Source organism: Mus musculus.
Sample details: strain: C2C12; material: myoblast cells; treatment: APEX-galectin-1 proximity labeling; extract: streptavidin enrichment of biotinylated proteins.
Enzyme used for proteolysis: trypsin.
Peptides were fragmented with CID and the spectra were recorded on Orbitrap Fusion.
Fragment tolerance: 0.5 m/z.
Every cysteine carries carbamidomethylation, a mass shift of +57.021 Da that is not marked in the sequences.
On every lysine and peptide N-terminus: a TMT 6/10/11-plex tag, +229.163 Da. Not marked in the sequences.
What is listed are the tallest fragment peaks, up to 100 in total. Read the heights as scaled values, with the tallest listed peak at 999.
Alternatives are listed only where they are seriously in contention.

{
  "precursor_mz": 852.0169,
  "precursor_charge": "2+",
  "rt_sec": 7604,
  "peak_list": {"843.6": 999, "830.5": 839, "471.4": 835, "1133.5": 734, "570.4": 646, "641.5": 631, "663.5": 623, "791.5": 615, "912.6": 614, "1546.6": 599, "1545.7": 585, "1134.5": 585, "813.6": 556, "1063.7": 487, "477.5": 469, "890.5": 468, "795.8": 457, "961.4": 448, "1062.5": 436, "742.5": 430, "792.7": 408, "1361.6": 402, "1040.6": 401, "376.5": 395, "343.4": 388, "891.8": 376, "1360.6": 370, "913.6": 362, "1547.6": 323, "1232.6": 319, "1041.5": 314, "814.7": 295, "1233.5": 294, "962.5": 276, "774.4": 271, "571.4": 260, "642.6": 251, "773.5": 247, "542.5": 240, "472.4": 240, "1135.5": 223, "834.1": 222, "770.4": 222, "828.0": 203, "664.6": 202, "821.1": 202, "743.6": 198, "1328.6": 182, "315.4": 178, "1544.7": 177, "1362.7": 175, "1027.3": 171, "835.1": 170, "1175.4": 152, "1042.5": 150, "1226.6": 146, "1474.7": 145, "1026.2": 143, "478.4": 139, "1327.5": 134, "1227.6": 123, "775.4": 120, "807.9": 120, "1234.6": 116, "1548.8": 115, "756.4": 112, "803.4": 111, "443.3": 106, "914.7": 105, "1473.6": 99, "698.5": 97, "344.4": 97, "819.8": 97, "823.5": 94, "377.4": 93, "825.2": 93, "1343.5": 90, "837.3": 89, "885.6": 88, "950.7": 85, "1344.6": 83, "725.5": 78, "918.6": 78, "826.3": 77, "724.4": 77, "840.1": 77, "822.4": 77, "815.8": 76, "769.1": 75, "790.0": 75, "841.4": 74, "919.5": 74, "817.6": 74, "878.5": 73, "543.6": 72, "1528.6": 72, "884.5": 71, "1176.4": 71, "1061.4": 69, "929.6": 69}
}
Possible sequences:
1. LQVATAVQWTK	99%
Modifications: only the fixed ones | Monoisotopic mass: 1702.0183 Da | Error: +0.5 ppm | Intensity explained: 57% | Backbone bonds with an ion: 10 of 10 | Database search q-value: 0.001 | Protein: Integrin alpha-5 (Itga5, P11688) | Order not shown by the fragments: none
Marked peaks: b2 (471.4), y8 (1133.5), b3 (570.4), b4 (641.5), y3 (663.5), y4 (791.5), b7 (912.6), y8 13C (1134.5), b6 (813.6), y2 (477.5), y5 (890.5), y6 (961.4), y7 (1062.5), b5 (742.5), b8 (1040.6), y1 (376.5), b1 (343.4), y10 (1360.6), b7 13C (913.6), y9 (1232.6), b8 13C (1041.5), b6 13C (814.7), y9 13C (1233.5), y6 13C (962.5), y4-NH3 (774.4), b3 13C (571.4), b4 13C (642.6), y4-H2O (773.5), a3 (542.5), b2 13C (472.4), y3 13C (664.6), b5 13C (743.6), a1 (315.4), b9 (1226.6), y2 13C (478.4), b9 13C (1227.6), y4-NH3 13C (775.4), a2 (443.3), y1 13C (377.4), b5-NH3 (725.5), b5-H2O (724.4), a7 (884.5)